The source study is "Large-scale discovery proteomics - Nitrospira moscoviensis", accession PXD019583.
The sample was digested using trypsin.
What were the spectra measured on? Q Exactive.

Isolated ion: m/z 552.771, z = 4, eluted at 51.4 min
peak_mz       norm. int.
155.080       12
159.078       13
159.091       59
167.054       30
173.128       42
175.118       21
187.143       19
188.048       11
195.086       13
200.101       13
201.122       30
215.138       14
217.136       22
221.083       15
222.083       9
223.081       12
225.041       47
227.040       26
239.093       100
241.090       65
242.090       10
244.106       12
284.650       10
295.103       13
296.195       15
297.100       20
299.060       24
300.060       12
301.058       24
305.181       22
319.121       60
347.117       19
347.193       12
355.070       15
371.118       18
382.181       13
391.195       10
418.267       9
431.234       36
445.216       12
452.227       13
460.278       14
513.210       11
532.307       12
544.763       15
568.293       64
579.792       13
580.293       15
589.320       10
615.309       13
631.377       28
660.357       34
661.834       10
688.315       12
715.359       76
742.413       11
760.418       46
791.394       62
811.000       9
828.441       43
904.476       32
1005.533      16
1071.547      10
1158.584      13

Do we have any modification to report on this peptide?
No reportable modification.

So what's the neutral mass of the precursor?
Mass (neutral) 2207.055 Da, computed as (m/z − 1.00728) × 4.

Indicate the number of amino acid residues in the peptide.
Residue count: 20.

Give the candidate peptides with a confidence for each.
TGVGHEQAAQASGWLFHQQR
Conf.: 0.99
Alternatives: none

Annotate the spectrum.
175.12 [y1], 431.23 [y3], 568.29 [y4], 284.65 [y4^2+], 715.36 [y5], 828.44 [y6], 1071.55 [y8], 1158.58 [y9], 579.79 [y9^2+], 615.31 [y10^2+], 159.08 [b2], 452.23 [b5], 159.09 [imm(W)], 580.29 [y9^2+ iso1]
Likely also present: VTIMAEIAEK, charge 2, m/z 552.80; its peaks: 201.12 [b2], 347.19 [y3], 460.28 [y4], 589.32 [y5], 660.36 [y6], 791.39 [y7], 904.48 [y8]